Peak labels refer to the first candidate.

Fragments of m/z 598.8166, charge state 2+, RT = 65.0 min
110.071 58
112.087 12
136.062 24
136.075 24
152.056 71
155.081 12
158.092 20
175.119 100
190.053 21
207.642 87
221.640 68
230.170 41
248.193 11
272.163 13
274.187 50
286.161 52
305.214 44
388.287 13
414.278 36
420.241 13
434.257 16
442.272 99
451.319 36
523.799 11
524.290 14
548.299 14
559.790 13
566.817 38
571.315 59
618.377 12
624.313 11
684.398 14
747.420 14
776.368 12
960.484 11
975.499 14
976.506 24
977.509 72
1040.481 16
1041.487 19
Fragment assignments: y1 at 175.12; whole tag at 305.21; precursor-CH4SO^2+ at 566.82; y1-NH3 at 158.09; b1 at 434.26; b4 at 747.42; b3 at 618.38; R-NH3 immonium at 112.09
Likeliest peptide: [TMTpro]-ELAEM[Oxidation]QR
Match confidence: probable, 90%
PTMs: a TMTpro tag on the N-terminus and oxidation on M5
Formula: C43[13C]7H86N12[15N]2O17S
Calculated monoisotopic mass: 1195.6192 Da
Precursor mass error: -0.4 ppm
Backbone bonds with an ion: 4 of 6
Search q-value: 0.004
Taxon: Homo sapiens
Neutral mass: 1195.619 Da
Order not shown by the fragments: L2-A3, M5-Q6

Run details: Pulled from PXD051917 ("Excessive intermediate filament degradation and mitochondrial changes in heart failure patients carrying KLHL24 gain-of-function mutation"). Sample: Homo sapiens. The proteins had been digested by trypsin. Spectra from Orbitrap Exploris 480, fragmentation method HCD.